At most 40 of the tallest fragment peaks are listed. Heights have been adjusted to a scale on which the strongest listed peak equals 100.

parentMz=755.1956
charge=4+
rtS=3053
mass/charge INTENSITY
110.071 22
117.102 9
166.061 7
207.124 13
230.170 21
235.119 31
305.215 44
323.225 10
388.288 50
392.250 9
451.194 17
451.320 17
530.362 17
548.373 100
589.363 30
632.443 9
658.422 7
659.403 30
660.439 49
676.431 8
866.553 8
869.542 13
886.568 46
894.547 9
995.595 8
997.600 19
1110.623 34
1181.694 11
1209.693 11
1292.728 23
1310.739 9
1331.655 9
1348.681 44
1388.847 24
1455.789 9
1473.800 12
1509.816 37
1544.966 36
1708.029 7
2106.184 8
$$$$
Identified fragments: 451.320 (y1+ +K(+304.21)); 548.373 (y2+ +P); 676.431 (y3+ +Q); 886.568 (y5+ +PL); 1544.966 (y8+ +PEK(+304.21)); 1708.029 (y9+ +Y); 660.439 (b3+ +VQK(+304.21)); 894.547 (b5+ +PH); 995.595 (b6+ +T); 1110.623 (b7+ +D); 1209.693 (b8+ +V); 1310.739 (b9+ +T); 1473.800 (b10+ +Y); 530.362 (y2-H2O+); 658.422 (y3-H2O+); 659.403 (y3-NH3+); 869.542 (y5-NH3+); 1292.728 (b9-H2O+); 1455.789 (b10-H2O+); 632.443 (a3+); 866.553 (a5+); 1181.694 (a8+); 207.124 (internal PH-CO); 235.119 (internal PH); 451.194 (internal PHTD); 997.600 (internal PEK(+304.21)PLQ); 110.071 (H immonium); 305.215 (cleaved tag)
Top hit: VQK(+304.21)PHTDVTYPEK(+304.21)PLQPK(+304.21) - 0.99
Modifications: a TMTpro tag on K3, a TMTpro tag on K13 and a TMTpro tag on K18
Formula: C120[13C]21H228N28[15N]6O37
Calculated monoisotopic mass: 3016.7531 Da
Precursor mass error: +0.1 ppm
Backbone bonds with an ion: 11 of 17
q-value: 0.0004
Protein's organism: Rattus norvegicus
Measured neutral mass: 3016.753 Da
Stretches of unproven order: V1-K3, P4-H5, P11-K13, P14-L15

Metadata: Derived from Rattus norvegicus. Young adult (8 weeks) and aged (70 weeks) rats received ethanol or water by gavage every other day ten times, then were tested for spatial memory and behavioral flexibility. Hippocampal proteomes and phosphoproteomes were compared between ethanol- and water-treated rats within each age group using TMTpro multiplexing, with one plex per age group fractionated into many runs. The sample: material: hippocampus; time: young adult (8 weeks old at start); tmt mix: ethanol gavage and water gavage rats; fraction: 6. The peptides result from digestion with trypsin. The peptides were measured on Q Exactive HF.